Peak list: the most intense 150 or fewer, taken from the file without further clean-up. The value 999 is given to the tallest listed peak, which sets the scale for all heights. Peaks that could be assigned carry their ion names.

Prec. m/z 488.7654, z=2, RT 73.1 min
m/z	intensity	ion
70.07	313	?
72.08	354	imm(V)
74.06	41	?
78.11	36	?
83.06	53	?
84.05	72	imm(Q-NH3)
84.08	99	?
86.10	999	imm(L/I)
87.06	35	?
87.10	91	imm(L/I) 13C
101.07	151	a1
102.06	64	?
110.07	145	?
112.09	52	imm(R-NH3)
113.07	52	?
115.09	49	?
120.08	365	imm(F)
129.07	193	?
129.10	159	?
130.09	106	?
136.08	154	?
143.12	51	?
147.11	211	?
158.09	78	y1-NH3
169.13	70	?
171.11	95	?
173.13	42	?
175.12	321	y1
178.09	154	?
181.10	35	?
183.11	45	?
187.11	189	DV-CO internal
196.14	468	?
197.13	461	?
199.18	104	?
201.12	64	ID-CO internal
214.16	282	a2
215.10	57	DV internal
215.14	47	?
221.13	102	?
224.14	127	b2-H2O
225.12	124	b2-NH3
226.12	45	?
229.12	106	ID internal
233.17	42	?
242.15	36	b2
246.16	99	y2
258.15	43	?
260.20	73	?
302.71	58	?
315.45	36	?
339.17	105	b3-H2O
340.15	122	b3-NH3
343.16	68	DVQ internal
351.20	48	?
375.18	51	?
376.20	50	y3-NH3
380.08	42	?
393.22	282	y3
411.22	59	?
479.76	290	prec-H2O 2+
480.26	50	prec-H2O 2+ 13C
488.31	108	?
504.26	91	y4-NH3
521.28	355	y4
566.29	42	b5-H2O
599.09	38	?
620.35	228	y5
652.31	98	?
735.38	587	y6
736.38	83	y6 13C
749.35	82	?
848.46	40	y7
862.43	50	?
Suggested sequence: QIDVQFAR (prob. 0.99)
PTMs: none; Chemical formula: C43H69N13O13; Mass error: +2.5 ppm; Intensity explained: 58%; Backbone bonds with an ion: 7 of 7; Source protein: Calpain clp-4 (clp-4, Q8IAA9); Order taken from the database: none

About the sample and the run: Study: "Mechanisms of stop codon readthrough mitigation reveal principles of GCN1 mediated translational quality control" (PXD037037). Organisms in this study: Caenorhabditis elegans and Homo sapiens. Proteolysis was carried out with trypsin. Fragmentation by HCD; spectra measured on Q Exactive HF.